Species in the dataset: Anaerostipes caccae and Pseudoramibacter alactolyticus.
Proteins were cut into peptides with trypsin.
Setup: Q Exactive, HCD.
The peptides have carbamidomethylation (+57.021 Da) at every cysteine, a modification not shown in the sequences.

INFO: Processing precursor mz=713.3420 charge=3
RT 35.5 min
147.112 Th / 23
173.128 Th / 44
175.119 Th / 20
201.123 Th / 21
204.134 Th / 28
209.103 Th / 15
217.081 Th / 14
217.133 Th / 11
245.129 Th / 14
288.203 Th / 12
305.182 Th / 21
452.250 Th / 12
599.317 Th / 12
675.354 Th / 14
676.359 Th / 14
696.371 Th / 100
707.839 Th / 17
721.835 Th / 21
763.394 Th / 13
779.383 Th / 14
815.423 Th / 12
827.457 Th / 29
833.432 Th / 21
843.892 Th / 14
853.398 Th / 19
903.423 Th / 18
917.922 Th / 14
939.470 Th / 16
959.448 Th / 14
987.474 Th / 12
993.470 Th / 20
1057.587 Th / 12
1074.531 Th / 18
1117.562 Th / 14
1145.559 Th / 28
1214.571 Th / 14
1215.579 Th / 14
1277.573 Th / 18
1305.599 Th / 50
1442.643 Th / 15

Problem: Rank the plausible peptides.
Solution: SELRVEICSACHPFFTGK, probability 0.99

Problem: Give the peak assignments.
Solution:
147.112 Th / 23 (y1)
173.128 Th / 44 (unassigned)
175.119 Th / 20 (unassigned)
201.123 Th / 21 (unassigned)
204.134 Th / 28 (y2)
209.103 Th / 15 (unassigned)
217.081 Th / 14 (b2)
217.133 Th / 11 (int(PF-CO))
245.129 Th / 14 (int(PF))
288.203 Th / 12 (unassigned)
305.182 Th / 21 (y3)
452.250 Th / 12 (y4)
599.317 Th / 12 (y5)
675.354 Th / 14 (unassigned)
676.359 Th / 14 (unassigned)
696.371 Th / 100 (y6)
707.839 Th / 17 (unassigned)
721.835 Th / 21 (b12^2)
763.394 Th / 13 (unassigned)
779.383 Th / 14 (unassigned)
815.423 Th / 12 (y7-H2O)
827.457 Th / 29 (b7)
833.432 Th / 21 (y7)
843.892 Th / 14 (b14^2)
853.398 Th / 19 (unassigned)
903.423 Th / 18 (unassigned)
917.922 Th / 14 (unassigned)
939.470 Th / 16 (unassigned)
959.448 Th / 14 (b16-NH3^2)
987.474 Th / 12 (b8)
993.470 Th / 20 (y8)
1057.587 Th / 12 (unassigned)
1074.531 Th / 18 (b9)
1117.562 Th / 14 (a10)
1145.559 Th / 28 (b10)
1214.571 Th / 14 (unassigned)
1215.579 Th / 14 (unassigned)
1277.573 Th / 18 (unassigned)
1305.599 Th / 50 (b11)
1442.643 Th / 15 (b12)